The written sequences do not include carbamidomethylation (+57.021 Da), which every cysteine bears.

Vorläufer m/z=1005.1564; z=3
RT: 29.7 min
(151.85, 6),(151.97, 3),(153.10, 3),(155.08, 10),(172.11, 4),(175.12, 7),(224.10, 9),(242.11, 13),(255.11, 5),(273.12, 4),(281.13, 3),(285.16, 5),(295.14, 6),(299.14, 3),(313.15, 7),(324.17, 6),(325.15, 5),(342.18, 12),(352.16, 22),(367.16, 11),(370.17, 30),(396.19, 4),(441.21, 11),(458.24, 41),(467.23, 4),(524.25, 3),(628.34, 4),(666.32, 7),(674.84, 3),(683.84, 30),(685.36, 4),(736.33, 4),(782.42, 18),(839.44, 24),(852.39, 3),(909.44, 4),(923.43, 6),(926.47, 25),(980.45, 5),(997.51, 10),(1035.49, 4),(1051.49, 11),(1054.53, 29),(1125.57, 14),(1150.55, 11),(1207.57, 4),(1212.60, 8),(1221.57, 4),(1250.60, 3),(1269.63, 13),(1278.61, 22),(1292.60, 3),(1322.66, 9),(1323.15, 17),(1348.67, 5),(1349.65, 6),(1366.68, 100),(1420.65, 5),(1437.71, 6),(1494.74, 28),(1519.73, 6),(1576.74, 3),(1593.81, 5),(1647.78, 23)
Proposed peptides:
1. GPSGAPGPDGNKGEAGAVGAPGSAGASGPGGLPGER (prob. 99%)
PTMs: none
Monoisotopic mass: 3012.4286 Da
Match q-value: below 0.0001
From protein: Collagen alpha-2(I) chain (Col1a2, Q01149)
Neutral mass: 3012.447 Da
Order not shown by the fragments: G1-P2, P8-D9, G10-K12, G13-A15, G16-A17, G31-L32, P33-E35
Peak assignments: b_2 at 155.08, y_1 at 175.12, b_3-H2O at 224.10, b_3 at 242.11, internal-GSAG at 273.12, b_4-H2O at 281.13, internal-GAVG at 285.16, b_4 at 299.14, internal-PSGA at 313.15, a_5 at 342.18, b_5-H2O at 352.16, internal-PGPD at 367.16, b_5 at 370.17, y_4-NH3 at 441.21, y_4 at 458.24, b_6 at 467.23, b_7 at 524.25, y_6 at 628.34, y_16-H2O²⁺ at 674.84, y_16²⁺ at 683.84, y_7 at 685.36, b_9 at 736.33, y_8 at 782.42, y_9 at 839.44, y_10-NH3 at 909.44, y_10 at 926.47, y_11 at 997.51, b_12 at 1035.49, y_12 at 1054.53, y_13 at 1125.57, y_14 at 1212.60, y_15 at 1269.63, b_32²⁺ at 1278.61, b_15 at 1292.60, y_31²⁺ at 1322.66, y_16-H2O at 1348.67, y_16-NH3 at 1349.65, y_16 at 1366.68, b_17 at 1420.65, y_17 at 1437.71, y_18 at 1494.74, b_18 at 1519.73, b_19 at 1576.74, y_19 at 1593.81, b_20 at 1647.78

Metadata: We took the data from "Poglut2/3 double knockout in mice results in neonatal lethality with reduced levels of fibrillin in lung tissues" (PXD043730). The sample derives from Mus musculus. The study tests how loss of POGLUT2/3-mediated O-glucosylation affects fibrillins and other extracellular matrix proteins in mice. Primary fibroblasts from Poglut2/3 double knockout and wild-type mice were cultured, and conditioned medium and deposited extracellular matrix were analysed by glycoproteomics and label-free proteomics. Cleaved with trypsin. Peptides were fragmented with HCD and the spectra were recorded on Q Exactive.